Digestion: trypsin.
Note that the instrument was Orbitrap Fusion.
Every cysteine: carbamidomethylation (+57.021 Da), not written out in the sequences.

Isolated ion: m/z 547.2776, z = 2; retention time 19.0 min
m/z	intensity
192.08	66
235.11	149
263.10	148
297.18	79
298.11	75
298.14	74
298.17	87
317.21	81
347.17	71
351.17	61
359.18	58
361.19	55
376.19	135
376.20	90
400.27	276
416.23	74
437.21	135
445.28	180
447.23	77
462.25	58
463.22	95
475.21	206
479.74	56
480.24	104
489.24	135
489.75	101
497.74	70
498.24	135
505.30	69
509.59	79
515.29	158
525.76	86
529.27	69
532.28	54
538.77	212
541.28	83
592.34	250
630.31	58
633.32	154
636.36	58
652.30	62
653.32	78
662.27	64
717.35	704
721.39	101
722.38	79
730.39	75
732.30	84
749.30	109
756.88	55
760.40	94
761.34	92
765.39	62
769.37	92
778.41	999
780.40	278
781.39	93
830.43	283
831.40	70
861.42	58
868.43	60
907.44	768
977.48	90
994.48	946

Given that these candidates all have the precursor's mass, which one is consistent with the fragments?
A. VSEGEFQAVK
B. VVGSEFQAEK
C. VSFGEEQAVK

It is A, VSEGEFQAVK. Count of matched b and y ions: 8 for A, 3 for B and 5 for C.

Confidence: confident
Marked peaks: 298.14 b3-H2O; 317.21 y3; 347.17 FQA internal; 445.28 y4; 489.24 y9-NH3(2+); 497.74 y9(2+); 538.77 precursor-NH3(2+); 592.34 y5; 721.39 y6; 760.40 y7-H2O; 778.41 y7; 907.44 y8; 994.48 y9
Another precursor seems to contribute: DFLSDDPKR/2 at m/z 546.77, with 263.10 b2; 376.19 b3; 400.27 y3; 515.29 y4; 717.35 y6; 830.43 y7